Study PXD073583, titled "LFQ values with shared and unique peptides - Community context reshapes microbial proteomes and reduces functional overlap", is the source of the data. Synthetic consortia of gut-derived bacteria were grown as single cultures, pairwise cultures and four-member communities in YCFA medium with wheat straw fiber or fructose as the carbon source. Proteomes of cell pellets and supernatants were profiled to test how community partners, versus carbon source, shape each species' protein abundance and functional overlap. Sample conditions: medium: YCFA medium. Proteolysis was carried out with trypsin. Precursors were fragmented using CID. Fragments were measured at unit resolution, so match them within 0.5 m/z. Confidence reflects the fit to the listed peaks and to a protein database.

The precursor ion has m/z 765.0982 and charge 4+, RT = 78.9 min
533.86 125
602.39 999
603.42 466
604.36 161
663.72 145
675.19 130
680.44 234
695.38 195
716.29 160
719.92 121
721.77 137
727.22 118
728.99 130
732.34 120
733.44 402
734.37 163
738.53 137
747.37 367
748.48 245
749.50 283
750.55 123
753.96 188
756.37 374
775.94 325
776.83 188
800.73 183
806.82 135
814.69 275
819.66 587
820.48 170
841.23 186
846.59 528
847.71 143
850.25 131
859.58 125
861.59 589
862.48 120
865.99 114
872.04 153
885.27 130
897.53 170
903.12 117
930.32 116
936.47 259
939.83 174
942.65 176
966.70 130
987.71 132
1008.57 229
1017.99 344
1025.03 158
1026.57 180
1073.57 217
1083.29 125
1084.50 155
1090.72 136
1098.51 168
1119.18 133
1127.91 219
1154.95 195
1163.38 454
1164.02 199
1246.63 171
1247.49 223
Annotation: y6 = 602.39, y7 +M = 733.44, y9 +GA = 861.59, y15++ = 814.69, y16++ +A = 850.25, b9 = 1083.29, b14++ = 846.59, b15++ +I = 903.12, b20++ = 1163.38, y6 isotope = 603.42, y7 isotope = 734.37, y9 isotope = 862.48
Suggested sequence: YDDTQSDEEYIANFIQTYGAMPTAVSK [90%]
Calculated monoisotopic mass: 3056.3597 Da
Precursor mass error: +1.3 ppm
Cleavages seen: 8 of 26
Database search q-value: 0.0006
From protein: Zinc-ribbon domain-containing protein (SAMN02745229_03081, A0A1M6B3I8)
Residues: 289-315
Taxon: Butyrivibrio fibrisolvens
Observed mass: 3056.364 Da